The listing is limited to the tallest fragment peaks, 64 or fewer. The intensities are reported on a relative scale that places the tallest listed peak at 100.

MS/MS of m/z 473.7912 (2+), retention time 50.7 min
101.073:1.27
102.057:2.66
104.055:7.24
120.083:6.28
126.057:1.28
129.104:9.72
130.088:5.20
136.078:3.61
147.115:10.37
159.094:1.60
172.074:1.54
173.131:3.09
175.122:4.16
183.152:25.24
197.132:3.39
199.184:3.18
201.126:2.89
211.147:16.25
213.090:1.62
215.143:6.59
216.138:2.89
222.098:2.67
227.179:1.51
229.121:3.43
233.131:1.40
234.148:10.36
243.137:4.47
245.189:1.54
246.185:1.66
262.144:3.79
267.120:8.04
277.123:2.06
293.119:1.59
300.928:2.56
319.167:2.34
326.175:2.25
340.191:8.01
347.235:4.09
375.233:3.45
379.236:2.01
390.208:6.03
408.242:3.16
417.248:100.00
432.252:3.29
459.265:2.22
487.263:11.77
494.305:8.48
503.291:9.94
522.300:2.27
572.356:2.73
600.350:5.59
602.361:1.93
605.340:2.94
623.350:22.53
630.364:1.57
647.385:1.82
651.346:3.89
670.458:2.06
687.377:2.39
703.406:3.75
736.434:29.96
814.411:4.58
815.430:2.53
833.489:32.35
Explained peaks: 147.115 y1 +K; 234.148 y2 +S; 347.235 y3 +I; 494.305 y4 +F; 623.350 y5 +E; 736.434 y6 +L; 833.489 y7 +P; 417.248 y7²⁺; 211.147 b2 +IP; 600.350 b5 +LEF; 129.104 y1-H2O; 130.088 y1-NH3; 216.138 y2-H2O; 605.340 y5-H2O; 408.242 y7-H2O²⁺; 183.152 a2; 572.356 a5; 173.131 internal IS-CO; 201.126 internal IS; 215.143 internal LE-CO; 243.137 internal LE; 277.123 internal EF; 340.191 internal PLE; 390.208 internal LEF; 487.263 internal PLEF; 503.291 internal LEFI; 687.377 internal PLEFIS; 102.057 imm. E; 120.083 imm. F
Leading candidate: IPLEFISK
Assignment confidence: 0.99
Modified residues: none
Formula: C46H75N9O12
Calculated monoisotopic mass: 945.5535 Da
Mass error: +15.1 ppm
Backbone bonds with an ion: 7 of 7
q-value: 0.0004
Neutral mass: 945.568 Da
Order not shown by the fragments: none

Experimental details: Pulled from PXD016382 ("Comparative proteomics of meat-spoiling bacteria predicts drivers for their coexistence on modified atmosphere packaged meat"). Sample conditions: material: bacterial cells; medium: meat simulation medium; time: exponential growth phase. Proteins were digested with trypsin. The peptide ions were fragmented by HCD; the mass spectrometer was Q Exactive HF-X.